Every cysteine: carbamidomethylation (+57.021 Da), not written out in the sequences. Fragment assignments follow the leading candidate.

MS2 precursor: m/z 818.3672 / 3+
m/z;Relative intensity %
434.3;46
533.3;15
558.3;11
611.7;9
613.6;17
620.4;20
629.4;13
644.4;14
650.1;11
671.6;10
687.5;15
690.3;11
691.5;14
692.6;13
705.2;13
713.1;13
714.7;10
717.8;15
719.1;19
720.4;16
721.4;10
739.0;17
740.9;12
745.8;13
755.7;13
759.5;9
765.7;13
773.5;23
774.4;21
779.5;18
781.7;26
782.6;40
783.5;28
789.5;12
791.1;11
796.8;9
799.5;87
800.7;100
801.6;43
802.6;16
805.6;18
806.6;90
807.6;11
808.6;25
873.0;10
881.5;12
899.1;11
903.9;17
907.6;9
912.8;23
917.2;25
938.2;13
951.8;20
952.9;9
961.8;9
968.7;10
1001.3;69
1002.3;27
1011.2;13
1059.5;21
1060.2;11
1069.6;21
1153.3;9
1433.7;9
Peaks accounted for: 434.3 y3; 533.3 y4; 620.4 y5; 629.4 b6; 691.5 y6; 789.5 b7; 806.6 y7; 807.6 y7 13C; 907.6 y8; 1001.3 b18-H2O 2+ or b9-H2O; 1060.2 b19 2+; 1433.7 b12
Possible identities:
1) GQWGTVCDN[+0.9840]LWDLTDASVVCR	0.85
2) GQWGTVCDNLWDLTDASVVCR picked at isotope +1	0.05
A deamidated peptide is hard to tell from a heavier isotope of the unmodified one.
Mods: deamidation on N9
Formula: C104H157N29O36S2
Precursor mass error: +0.4 ppm
Matched intensity: 24%
Protein's organism: Homo sapiens
Precursor neutral mass: 2452.080 Da

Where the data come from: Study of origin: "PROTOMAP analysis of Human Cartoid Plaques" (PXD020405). Material from Homo sapiens was analysed. Sample conditions: material: carotid atherosclerotic plaque tissue; clinical group: carotid atherosclerosis; method: SDS-PAGE in-gel tryptic digest, label-free LC-MS/MS; fraction: gel band 5. For digestion, trypsin was used. The data were collected using CID fragmentation. Fragments were measured at unit resolution, so match them within 0.5 m/z.